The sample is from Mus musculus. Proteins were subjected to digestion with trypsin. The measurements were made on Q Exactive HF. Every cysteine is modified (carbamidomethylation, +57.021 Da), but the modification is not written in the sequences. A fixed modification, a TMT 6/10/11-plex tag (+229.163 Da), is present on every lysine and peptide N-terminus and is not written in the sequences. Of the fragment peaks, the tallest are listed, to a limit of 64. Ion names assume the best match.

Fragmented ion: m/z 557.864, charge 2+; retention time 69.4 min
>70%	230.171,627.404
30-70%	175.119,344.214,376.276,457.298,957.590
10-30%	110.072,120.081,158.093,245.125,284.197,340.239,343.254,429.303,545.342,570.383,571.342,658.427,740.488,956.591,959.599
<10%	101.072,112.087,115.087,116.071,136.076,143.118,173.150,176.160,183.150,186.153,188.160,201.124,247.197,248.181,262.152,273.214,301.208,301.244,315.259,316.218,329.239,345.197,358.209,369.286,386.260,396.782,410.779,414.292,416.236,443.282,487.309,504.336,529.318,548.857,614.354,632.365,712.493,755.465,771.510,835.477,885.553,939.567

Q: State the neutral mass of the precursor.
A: Neutral mass: 1113.713 Da; formula: (m/z − 1.00728) × 2.

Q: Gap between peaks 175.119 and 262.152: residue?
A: It works out to 87.033, which fits serine (S) (residue mass 87.032).

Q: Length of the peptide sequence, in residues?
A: Length: 8 residues.

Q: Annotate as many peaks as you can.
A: 175.119 -> y(1)+ +R, 262.152 -> y(2)+ +S, 545.342 -> y(5)+ +GIL, 658.427 -> y(6)+ +L, 771.510 -> y(7)+ +I, 386.260 -> y(7)++, 344.214 -> b(1)+ +N, 457.298 -> b(2)+ +I, 570.383 -> b(3)+ +L, 627.404 -> b(4)+ +G, 740.488 -> b(5)+ +I, 158.093 -> y(1)-NH3+, 245.125 -> y(2)-NH3+, 358.209 -> y(3)-NH3+, 316.218 -> a(1)+, 429.303 -> a(2)+, 712.493 -> a(5)+, 548.857 -> parent-H2O++, 284.197 -> int(ILG), 112.087 -> imm(R-NH3), 230.171 -> intact tag

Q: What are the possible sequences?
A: NILGILSR 99%